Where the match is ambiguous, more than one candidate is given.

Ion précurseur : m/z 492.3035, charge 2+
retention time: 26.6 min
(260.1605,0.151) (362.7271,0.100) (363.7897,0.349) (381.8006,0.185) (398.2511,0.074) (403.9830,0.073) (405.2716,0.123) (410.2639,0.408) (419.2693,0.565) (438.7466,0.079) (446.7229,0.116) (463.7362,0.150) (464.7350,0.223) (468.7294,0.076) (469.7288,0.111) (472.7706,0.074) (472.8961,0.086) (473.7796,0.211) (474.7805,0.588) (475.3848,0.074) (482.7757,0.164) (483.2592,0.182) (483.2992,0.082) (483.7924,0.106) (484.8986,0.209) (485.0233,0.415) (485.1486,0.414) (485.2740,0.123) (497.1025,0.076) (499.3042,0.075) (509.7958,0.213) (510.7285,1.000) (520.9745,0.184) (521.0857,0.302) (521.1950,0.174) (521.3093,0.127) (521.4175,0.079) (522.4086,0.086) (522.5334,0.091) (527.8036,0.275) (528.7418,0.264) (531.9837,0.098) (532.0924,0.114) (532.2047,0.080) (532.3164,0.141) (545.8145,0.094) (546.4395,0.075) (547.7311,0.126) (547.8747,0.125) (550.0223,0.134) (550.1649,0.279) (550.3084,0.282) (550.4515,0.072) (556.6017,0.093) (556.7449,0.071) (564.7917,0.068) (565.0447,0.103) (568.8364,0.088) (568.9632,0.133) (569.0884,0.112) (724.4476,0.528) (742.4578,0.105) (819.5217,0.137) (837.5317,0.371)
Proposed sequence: IQRTPKIQ (0.90)
Mods: none
Bond coverage: 5 of 7
Protein match: Beta-2-microglobulin (B2M, P61769)
Position in protein: 21-28
Protein's organism: Homo sapiens
Measured neutral mass: 982.592 Da
Identified fragments:
(260.1605,0.151) [y2] (362.7271,0.100) [b6++] (363.7897,0.349) [none] (381.8006,0.185) [none] (398.2511,0.074) [b3] (403.9830,0.073) [none] (405.2716,0.123) [none] (410.2639,0.408) [b7-H2O++] (419.2693,0.565) [b7++] (438.7466,0.079) [none] (446.7229,0.116) [none] (463.7362,0.150) [none] (464.7350,0.223) [none] (468.7294,0.076) [none] (469.7288,0.111) [none] (472.7706,0.074) [none] (472.8961,0.086) [none] (473.7796,0.211) [none] (474.7805,0.588) [none] (475.3848,0.074) [none] (482.7757,0.164) [none] (483.2592,0.182) [none] (483.2992,0.082) [precursor-H2O++] (483.7924,0.106) [precursor-NH3++] (484.8986,0.209) [none] (485.0233,0.415) [none] (485.1486,0.414) [none] (485.2740,0.123) [none] (497.1025,0.076) [none] (499.3042,0.075) [b4] (509.7958,0.213) [none] (510.7285,1.000) [none] (520.9745,0.184) [none] (521.0857,0.302) [none] (521.1950,0.174) [none] (521.3093,0.127) [none] (521.4175,0.079) [none] (522.4086,0.086) [none] (522.5334,0.091) [none] (527.8036,0.275) [none] (528.7418,0.264) [none] (531.9837,0.098) [none] (532.0924,0.114) [none] (532.2047,0.080) [none] (532.3164,0.141) [none] (545.8145,0.094) [none] (546.4395,0.075) [none] (547.7311,0.126) [none] (547.8747,0.125) [none] (550.0223,0.134) [none] (550.1649,0.279) [none] (550.3084,0.282) [none] (550.4515,0.072) [none] (556.6017,0.093) [none] (556.7449,0.071) [none] (564.7917,0.068) [none] (565.0447,0.103) [none] (568.8364,0.088) [none] (568.9632,0.133) [none] (569.0884,0.112) [none] (724.4476,0.528) [b6] (742.4578,0.105) [y6] (819.5217,0.137) [b7-H2O] (837.5317,0.371) [b7]

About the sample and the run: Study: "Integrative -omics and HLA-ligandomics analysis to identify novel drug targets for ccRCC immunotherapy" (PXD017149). The sample was obtained from Homo sapiens. The analysis was done without digesting the sample with a protease. Instrument used: LTQ Orbitrap. Fragmentation used: CID.